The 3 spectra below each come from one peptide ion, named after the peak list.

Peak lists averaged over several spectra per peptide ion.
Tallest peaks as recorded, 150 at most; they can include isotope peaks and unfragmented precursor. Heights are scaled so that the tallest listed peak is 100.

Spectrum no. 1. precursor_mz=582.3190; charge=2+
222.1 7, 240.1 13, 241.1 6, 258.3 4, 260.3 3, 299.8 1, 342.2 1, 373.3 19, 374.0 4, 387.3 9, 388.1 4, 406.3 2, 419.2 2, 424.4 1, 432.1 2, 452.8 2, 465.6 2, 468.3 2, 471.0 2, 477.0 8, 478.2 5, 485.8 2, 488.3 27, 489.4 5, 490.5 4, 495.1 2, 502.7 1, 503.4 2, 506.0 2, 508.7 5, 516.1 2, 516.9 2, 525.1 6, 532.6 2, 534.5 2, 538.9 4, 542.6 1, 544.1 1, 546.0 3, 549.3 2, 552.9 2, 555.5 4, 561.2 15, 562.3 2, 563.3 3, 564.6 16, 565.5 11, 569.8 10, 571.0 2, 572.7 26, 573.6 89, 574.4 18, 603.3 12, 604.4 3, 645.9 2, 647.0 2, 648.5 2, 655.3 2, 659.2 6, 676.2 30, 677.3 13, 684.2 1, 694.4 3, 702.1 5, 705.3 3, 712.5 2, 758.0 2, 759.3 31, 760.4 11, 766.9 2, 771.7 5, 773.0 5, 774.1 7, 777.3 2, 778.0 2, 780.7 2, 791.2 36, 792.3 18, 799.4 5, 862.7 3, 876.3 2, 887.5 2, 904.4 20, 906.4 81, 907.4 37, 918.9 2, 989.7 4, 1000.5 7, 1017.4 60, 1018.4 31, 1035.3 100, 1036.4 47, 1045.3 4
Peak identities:
y2 +IK	260.3
y3 +L	373.3
y4 +D	488.3
y5 +D	603.3
y7 +GV	759.3
y8 +F	906.4
y9 +E	1035.3
b5	561.2
b6 +D	676.2
b7 +D	791.2
b8 +L	904.4
b9 +I	1017.4
b2-H2O	240.1
b6-NH3	659.2
b9-NH3	1000.5
b3-H2O or b7-H2O(2+)	387.3
precursor-H2O(2+)	573.6
y4 isotope	489.4
b5 isotope	562.3
y5 isotope	604.4
b6 isotope	677.3
y7 isotope	760.4
b7 isotope	792.3
y8 isotope	907.4
b9 isotope	1018.4
y9 isotope	1036.4
Sequences that fit:
1) KEFGVDDLIK	0.99
Modified residues: none
Theoretical neutral mass: 1162.6234 Da

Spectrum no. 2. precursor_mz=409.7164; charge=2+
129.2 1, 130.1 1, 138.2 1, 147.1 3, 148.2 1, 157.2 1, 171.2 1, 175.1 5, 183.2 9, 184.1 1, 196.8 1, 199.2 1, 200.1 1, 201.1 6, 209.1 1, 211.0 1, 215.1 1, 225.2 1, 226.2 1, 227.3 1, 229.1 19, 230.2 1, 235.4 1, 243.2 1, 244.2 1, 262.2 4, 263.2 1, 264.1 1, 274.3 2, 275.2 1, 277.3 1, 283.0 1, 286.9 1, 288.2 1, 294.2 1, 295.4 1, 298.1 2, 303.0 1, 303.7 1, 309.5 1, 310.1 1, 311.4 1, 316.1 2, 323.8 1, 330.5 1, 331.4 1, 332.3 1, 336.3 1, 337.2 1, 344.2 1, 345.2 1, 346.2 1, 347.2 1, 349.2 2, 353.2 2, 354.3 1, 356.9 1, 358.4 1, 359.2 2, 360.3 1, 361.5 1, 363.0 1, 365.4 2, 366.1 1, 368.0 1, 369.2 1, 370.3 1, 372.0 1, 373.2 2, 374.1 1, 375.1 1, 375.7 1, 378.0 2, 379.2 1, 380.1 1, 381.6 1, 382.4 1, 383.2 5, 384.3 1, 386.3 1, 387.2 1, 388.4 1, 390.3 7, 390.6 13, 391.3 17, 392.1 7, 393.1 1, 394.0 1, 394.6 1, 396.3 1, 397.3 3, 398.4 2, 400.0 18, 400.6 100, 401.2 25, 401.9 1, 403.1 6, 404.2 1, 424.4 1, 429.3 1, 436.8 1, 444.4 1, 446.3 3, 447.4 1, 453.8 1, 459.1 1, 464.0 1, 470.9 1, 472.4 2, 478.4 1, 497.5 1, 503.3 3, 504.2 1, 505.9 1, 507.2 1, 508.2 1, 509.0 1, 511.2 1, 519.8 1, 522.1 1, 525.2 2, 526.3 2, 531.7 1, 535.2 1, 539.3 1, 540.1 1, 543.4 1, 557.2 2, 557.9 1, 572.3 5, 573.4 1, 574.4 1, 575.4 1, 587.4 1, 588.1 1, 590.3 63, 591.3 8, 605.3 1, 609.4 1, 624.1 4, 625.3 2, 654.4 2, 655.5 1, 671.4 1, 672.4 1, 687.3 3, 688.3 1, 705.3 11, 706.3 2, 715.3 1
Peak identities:
y1 +K	147.1
y2 +D	262.2
y3 +Q	390.3
y4 +L	503.3
y5 +S	590.3
y6 +D	705.3
b2 +LD	229.1
b3 +S	316.1
y5-H2O	572.3
y6-H2O	687.3
a2	201.1
precursor-H2O(2+)	400.6
y4 isotope	504.2
y5-H2O isotope	573.4
y5 isotope	591.3
y6-H2O isotope	688.3
y6 isotope	706.3
Sequences that fit:
1) LDSLQDK	0.99
Modified residues: none
Theoretical neutral mass: 817.4181 Da

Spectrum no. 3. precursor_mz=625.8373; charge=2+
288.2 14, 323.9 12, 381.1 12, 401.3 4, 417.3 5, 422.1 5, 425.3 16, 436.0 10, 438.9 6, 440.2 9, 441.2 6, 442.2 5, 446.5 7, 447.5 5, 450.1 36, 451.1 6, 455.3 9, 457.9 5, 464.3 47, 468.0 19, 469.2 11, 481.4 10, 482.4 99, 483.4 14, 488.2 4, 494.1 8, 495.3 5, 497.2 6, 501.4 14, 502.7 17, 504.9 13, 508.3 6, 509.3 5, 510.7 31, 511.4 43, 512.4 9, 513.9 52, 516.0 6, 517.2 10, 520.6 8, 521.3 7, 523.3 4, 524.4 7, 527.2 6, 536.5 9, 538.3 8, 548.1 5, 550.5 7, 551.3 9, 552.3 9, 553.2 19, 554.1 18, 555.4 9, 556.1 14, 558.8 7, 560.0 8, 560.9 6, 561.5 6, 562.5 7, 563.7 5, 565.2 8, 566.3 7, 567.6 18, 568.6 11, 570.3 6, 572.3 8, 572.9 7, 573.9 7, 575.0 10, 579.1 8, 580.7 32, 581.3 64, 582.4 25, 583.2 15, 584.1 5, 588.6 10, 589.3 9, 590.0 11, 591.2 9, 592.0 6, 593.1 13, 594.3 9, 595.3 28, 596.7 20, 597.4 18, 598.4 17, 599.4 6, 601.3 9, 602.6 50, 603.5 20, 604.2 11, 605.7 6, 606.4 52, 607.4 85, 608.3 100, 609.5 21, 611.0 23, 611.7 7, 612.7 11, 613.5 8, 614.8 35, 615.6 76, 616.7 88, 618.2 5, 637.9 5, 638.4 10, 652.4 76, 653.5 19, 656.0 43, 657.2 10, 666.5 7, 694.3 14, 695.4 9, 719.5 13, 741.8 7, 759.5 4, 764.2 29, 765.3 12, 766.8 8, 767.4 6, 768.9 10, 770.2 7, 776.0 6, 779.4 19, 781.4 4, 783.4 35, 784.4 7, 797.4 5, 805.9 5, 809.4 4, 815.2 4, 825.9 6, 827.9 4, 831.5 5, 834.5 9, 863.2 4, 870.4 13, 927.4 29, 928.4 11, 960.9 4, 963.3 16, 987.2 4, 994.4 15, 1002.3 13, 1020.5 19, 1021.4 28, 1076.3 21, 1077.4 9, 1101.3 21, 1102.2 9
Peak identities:
y2 +LR	288.2
y3 +H	425.3
y5 +IG	595.3
y6 +G	652.4
y7 +M	783.4
y8 +S	870.4
y9 +G	927.4
y10(2+) +V	513.9
b4	381.1
b5 +S	468.0
b10	963.3
b5-H2O	450.1
b6-H2O	581.3
b9-NH3	809.4
a5	440.2
y9(2+) or y4-H2O	464.3
y4 or b10(2+)	482.4
precursor-H2O(2+)	616.7
b6-H2O isotope	582.4
y6 isotope	653.5
y7 isotope	784.4
y9 isotope	928.4
Sequences that fit:
1) Q(-17.03)LVGSMGIGHLR	0.99
Modified residues: cyclisation to pyroglutamate on Q1
Theoretical neutral mass: 1249.6601 Da

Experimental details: The specimen is from Schizosaccharomyces pombe. Peptide fragmentation: CID. Low-resolution MS/MS; allow 0.5 m/z on fragment masses.